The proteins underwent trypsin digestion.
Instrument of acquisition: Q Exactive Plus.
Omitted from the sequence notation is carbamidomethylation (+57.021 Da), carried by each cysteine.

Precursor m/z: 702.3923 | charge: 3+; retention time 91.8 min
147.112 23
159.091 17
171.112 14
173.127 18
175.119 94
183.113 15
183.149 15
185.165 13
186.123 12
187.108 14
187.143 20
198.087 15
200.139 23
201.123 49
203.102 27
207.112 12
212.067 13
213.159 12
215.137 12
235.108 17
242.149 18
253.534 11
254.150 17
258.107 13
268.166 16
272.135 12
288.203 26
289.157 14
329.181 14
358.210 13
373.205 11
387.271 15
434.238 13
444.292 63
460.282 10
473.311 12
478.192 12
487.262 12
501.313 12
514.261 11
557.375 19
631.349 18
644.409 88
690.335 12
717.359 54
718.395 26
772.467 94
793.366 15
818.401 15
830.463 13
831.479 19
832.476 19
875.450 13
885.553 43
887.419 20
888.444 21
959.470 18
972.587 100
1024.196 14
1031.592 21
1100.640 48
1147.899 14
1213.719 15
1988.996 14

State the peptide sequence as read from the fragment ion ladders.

From precursor m/z 702.3923 and charge 3+, the neutral mass comes to 2104.155 Da.

The y ladder begins at 19.018 (water plus a proton) and is read from the C-terminus:
y1 175.119: +156.101 = R
y2 288.203: +113.084 = L/I
y3 387.271: +99.068 = V
y4 444.292: +57.021 = G
y5 557.375: +113.083 = L/I
y6 644.409: +87.034 = S
y7 772.467: +128.058 = Q
y8 885.553: +113.086 = L/I
y9 972.587: +87.034 = S
y10 1100.640: +128.053 = Q
y11 1213.719: +113.079 = L/I
From the last y ion up to MH+: 891.44 = an unread stretch

Start at 1.007 (a proton) and follow the b series from the N-terminus:
b2 203.102: +202.095 = a gap that may be A + M, or T + T (this step gives no order)
b4 373.205: +170.103 = a gap that may be A + V, or G + L/I (this step gives no order)
b? 793.366: +420.161 = an unread stretch

Given the precursor mass, the b ion at 793.366 and the y ion at 1213.719 break bonds that are 99.08 apart: V

These steps get as far as <gap 202.095><gap 170.103><gap 420.161>VLQSLQSLGVLR, leaving the gaps open. L is written for L/I.

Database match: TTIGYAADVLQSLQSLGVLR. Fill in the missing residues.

202.095: TT, 202.095 by calculation
170.103: IG, 170.106 by calculation
420.161: YAAD, 420.164 by calculation
Whole peptide: calculated 2104.153 Da, measured 2104.155.

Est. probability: 99%
Assignments:
- 171.112: int(IG)
- 173.127: int(SL-CO)
- 175.119: y1
- 183.113: int(SL-H2O)
- 185.165: int(VL-CO)
- 187.143: int(TI-CO)
- 201.123: int(SL)
- 203.102: b2
- 207.112: int(YA-CO)
- 213.159: int(VL)
- 215.137: int(TI)
- 235.108: int(YA)
- 242.149: int(LQ)
- 258.107: int(AAD)
- 288.203: y2
- 329.181: int(LQS)
- 373.205: b4
- 387.271: y3
- 444.292: y4
- 557.375: y5
- 644.409: y6
- 772.467: y7
- 793.366: b8
- 885.553: y8
- 972.587: y9
- 1100.640: y10
- 1213.719: y11